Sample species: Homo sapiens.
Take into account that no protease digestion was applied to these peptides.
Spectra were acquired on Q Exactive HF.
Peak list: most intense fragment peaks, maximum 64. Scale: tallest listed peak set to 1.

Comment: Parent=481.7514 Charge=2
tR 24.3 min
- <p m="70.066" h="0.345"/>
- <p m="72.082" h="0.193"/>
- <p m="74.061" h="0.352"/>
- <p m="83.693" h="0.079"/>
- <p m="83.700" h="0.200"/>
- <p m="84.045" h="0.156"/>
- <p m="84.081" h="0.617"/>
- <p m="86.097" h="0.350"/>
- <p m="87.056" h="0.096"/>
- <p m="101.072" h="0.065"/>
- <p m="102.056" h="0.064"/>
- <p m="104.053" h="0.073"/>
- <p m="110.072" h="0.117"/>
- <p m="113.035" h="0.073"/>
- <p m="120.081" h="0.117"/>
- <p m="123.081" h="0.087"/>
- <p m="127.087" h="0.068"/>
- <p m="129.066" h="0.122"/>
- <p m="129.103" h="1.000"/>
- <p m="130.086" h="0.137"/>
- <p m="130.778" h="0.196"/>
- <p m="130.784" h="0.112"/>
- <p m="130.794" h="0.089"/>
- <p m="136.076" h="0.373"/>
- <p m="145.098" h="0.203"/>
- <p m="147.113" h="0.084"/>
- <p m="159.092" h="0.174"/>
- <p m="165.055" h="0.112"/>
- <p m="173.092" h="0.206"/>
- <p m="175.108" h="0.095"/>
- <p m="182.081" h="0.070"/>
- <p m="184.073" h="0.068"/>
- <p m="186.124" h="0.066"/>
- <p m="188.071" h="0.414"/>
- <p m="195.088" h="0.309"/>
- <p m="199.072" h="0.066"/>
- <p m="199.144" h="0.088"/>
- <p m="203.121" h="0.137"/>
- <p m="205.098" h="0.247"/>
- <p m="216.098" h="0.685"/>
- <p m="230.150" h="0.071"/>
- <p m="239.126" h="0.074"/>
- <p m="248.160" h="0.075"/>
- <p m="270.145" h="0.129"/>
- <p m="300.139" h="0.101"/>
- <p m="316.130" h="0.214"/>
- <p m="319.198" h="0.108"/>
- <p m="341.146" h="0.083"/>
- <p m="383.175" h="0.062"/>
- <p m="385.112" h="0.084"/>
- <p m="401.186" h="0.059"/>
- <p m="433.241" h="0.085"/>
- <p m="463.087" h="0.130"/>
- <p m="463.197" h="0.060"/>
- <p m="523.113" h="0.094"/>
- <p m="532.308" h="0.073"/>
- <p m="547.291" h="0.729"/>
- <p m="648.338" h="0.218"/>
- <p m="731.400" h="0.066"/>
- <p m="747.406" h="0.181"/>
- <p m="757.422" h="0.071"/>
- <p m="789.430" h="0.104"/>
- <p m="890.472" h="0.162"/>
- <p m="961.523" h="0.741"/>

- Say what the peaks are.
  y1 147.113, y2 248.160, y3 319.198, y5 547.291, y6 648.338, y7 747.406, b2 216.098, y1-H2O 129.103, y1-NH3 130.086, y2-H2O 230.150, b2-NH3 199.072, a1 74.061, int PMA 300.139, int TPMA 401.186, P immonium 70.066, V immonium 72.082, K-NH3 immonium 84.081, N immonium 87.056, M immonium 104.053

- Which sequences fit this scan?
  TNVTPMATK - 99%

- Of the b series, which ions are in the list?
  b2.